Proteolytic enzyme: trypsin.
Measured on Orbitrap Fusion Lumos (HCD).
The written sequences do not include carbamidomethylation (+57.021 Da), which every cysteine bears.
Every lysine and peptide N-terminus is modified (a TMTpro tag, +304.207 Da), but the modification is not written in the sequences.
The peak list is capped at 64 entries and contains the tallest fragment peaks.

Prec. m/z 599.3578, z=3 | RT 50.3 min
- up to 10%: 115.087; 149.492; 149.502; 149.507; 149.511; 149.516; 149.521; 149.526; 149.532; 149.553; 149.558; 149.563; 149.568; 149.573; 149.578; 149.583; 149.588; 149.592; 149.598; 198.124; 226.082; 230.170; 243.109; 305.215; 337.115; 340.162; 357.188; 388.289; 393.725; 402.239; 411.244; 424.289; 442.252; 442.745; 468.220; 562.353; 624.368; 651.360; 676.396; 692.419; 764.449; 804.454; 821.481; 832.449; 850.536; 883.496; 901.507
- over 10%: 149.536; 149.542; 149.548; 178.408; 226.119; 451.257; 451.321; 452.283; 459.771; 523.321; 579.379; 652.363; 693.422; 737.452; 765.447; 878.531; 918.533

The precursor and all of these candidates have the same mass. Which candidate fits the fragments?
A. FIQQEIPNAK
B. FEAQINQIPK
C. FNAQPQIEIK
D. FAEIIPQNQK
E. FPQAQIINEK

Candidate D. Match counts for b and y ions: 4 for A, 3 for B, 2 for C, 12 for D and 3 for E.

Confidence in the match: 99%
What each peak is:
PQ-CO internal	198.124
PQ internal	226.119
QN internal	243.109
cleaved tag	305.215
PQN internal	340.162
y4²⁺	411.244
a1	424.289
y5-NH3²⁺	451.257
y1	451.321
b1	452.283
y5²⁺	459.771
PQNQ internal	468.220
b2	523.321
y2-NH3	562.353
y2	579.379
a3	624.368
b3	652.363
y3-NH3	676.396
y3	693.422
a4	737.452
b4	765.447
y4-NH3	804.454
y4	821.481
a5	850.536
b5	878.531
y5-NH3	901.507
y5	918.533